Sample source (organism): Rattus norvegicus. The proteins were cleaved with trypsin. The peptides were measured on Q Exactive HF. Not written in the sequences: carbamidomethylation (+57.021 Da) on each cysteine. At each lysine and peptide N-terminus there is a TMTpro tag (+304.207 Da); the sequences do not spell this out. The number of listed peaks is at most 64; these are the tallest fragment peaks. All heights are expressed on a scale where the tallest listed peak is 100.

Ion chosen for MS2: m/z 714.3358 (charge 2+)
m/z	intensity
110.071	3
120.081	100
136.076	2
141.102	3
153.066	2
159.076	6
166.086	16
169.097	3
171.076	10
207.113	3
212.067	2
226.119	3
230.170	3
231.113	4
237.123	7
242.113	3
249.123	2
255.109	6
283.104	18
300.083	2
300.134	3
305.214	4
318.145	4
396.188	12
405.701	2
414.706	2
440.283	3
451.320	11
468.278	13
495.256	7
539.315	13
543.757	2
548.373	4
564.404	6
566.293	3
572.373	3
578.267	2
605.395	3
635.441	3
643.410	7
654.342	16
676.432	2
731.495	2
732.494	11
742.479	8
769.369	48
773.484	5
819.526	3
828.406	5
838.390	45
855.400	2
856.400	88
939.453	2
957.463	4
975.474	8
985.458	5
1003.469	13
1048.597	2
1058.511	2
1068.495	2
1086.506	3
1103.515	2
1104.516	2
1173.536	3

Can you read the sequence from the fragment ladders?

Precursor m/z = 714.3358, charge = 2+, neutral mass = 1426.657 Da.

The b series goes from the N-terminus, and its starting value is a proton (1.007):
b1 468.278: +467.271 = Y with the terminal +304.21
b2 539.315: +71.037 = A
b3 654.342: +115.027 = D
b4 769.369: +115.027 = D
b5 856.400: +87.031 = S
b6 1003.469: +147.069 = F
b7 1104.516: +101.047 = T
Step from the final b ion to the whole peptide (MH+ - H2O): 305.14 = a stretch of undetermined residues

Together the steps give YADDSFT<gap 305.14>, with each open stretch written as its mass.

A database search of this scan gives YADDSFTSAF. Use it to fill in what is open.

305.14: SAF, 305.138 by calculation
Whole peptide: calculated 1426.658 Da, measured 1426.657.

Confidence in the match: confident, 99%
Peak assignments:
ion	m/z
y1	166.086
y2	237.123
b1	468.278
b2	539.315
b3	654.342
b4	769.369
b5	856.400
b6	1003.469
b7	1104.516
b5-H2O	838.390
b6-H2O	985.458
b7-H2O	1086.506
b8-H2O	1173.536
a1	440.283
a5	828.406
a6	975.474
int(SA)	159.076
int(FT-H2O)	231.113
int(FT)	249.123
imm(F)	120.081
imm(Y)	136.076
tag ion	305.214